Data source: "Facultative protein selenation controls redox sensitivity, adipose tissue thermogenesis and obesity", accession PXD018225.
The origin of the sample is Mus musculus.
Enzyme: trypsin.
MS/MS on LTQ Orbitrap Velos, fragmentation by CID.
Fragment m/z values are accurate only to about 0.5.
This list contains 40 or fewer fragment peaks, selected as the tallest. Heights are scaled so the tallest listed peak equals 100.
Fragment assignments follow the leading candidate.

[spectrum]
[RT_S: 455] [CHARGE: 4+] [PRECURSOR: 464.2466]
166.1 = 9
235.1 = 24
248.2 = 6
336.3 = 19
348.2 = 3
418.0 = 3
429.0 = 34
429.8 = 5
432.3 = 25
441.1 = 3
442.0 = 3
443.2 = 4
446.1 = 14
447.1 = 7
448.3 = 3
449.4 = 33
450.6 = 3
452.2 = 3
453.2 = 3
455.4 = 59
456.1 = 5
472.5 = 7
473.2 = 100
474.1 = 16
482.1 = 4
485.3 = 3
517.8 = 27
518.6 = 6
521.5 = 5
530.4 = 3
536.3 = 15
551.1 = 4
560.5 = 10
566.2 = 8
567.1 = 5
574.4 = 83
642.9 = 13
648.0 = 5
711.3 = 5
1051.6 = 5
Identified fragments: {"166.1": "y2++", "336.3": "y5++", "449.4": "y7++", "517.8": "y8++", "574.4": "y9++", "642.9": "y10++", "429.0": "y10+++", "473.2": "b2", "443.2": "y3-NH3", "455.4": "b2-H2O or y11-H2O+++", "474.1": "b2 isotope"}
Top candidate: (tmt)-QDPHLHPENPERR
Reliability: 0.99
Modified residues: a TMT 6/10/11-plex tag on the N-terminus; Formula: C76[13C]4H125N26[15N]O24; Precursor error: +4.2 ppm; Matched intensity: 67%; Bond coverage: 7 of 12; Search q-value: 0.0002; Neutral mass: 1852.957 Da; Order not shown by the fragments: Q1-D2, P7-E8, N9-E11